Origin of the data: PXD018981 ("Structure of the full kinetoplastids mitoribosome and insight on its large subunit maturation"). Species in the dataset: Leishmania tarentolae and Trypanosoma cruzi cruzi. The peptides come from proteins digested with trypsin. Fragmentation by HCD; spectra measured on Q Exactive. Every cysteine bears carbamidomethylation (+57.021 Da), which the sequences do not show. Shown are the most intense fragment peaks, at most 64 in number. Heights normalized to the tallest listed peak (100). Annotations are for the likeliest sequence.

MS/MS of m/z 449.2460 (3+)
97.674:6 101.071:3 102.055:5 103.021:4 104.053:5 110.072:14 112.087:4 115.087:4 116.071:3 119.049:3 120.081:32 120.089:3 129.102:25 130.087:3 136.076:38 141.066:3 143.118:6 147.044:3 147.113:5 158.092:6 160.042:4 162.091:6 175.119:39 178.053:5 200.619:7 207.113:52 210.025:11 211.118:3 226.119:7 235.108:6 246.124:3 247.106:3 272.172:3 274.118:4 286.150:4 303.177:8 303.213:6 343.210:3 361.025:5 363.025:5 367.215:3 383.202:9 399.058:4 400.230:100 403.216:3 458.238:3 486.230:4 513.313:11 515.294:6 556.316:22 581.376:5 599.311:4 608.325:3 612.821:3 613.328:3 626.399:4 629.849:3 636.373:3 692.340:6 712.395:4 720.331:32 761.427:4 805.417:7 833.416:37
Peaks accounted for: y1 at 175.119; y2 at 303.177; y3 at 400.230; y3²⁺ at 200.619; y4 at 513.313; y5 at 626.399; y9²⁺ at 556.316; y10²⁺ at 629.849; b2 at 235.108; b6 at 720.331; b7 at 833.416; y1-NH3 at 158.092; y2-NH3 at 286.150; y3-NH3 at 383.202; a2 at 207.113; a6 at 692.340; a7 at 805.417; internal-PQ at 226.119; internal-AREE at 486.230; imm. Q at 101.071; imm. E at 102.055; imm. R-NH3 at 112.087; imm. F at 120.081
Peptide call: SFAREELLPQR
Probability: 0.99
PTMs: none
Molecular formula: C59H96N18O18
Mass error: +0.9 ppm
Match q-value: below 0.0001
Protein match: Ribosomal protein L9 domain-containing protein (LtaPh_0802300, A0A640K9C0)
Protein's organism: Leishmania tarentolae
Observed mass: 1344.716 Da
Residues whose order the peaks leave open: A3-E6